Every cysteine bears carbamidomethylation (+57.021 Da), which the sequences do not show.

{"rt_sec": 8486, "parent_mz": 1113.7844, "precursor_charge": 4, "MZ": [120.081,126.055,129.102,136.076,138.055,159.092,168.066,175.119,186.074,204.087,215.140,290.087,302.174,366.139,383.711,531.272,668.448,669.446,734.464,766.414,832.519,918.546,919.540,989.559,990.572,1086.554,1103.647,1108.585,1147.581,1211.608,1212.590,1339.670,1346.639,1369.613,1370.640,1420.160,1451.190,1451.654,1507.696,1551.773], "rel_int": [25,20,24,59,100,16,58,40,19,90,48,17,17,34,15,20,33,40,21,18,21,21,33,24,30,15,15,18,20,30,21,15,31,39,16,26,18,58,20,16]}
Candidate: [Acetyl]-AGSAVDSANHLTYFFGNITREEAEDYLVQGGM[Oxidation]TDGLYLLR, probability 60%
Fragment ions: {"175.119": "y1", "734.464": "y6", "1211.608": "y11", "1339.670": "y12", "1369.613": "b25(2+)", "1507.696": "b27(2+)", "120.081": "immonium F", "136.076": "immonium Y"}

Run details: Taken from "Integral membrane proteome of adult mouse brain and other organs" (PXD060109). Sample origin: Mus musculus. Enzyme used for proteolysis: trypsin.